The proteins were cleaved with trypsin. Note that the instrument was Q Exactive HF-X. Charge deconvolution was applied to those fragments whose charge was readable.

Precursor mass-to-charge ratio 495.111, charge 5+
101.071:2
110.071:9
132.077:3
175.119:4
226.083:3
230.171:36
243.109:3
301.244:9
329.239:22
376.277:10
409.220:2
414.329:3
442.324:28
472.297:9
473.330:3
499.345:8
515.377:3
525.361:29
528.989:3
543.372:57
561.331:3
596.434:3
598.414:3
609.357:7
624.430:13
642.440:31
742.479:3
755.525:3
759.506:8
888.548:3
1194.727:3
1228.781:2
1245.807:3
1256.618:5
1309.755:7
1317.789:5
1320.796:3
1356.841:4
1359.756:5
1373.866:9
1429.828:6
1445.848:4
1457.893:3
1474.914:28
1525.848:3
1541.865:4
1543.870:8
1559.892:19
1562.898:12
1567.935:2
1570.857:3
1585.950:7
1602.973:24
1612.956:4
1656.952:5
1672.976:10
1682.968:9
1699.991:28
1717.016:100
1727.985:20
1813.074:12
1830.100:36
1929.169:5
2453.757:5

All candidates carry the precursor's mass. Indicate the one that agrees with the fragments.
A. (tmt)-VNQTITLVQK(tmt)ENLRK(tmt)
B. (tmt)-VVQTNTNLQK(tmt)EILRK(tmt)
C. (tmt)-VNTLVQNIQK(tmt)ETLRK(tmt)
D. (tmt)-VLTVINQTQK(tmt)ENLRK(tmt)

(tmt)-VLTVINQTQK(tmt)ENLRK(tmt), option D. Matches among the b and y ions: 6 for A, 2 for B, 2 for C and 15 for D.

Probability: 0.99
Assignments:
y10: 1717.02
b3: 543.37
intact tag: 230.17
y11: 1830.10
b4: 642.44
b3-H2O: 525.36
y8: 1474.91
b2: 442.32
y10-NH3: 1699.99
y9: 1602.97
b1: 329.24
b4-H2O: 624.43
y11-NH3: 1813.07
y1: 376.28
a1: 301.24
y7: 1373.87
y4: 759.51
y9-NH3: 1585.95
y12: 1929.17
y7-NH3: 1356.84
a3: 515.38
b5: 755.53
y5: 888.55
int(NQ): 243.11
y4-NH3: 742.48
y6: 1245.81
y8-NH3: 1457.89
a2: 414.33
y6-NH3: 1228.78
imm(Q): 101.07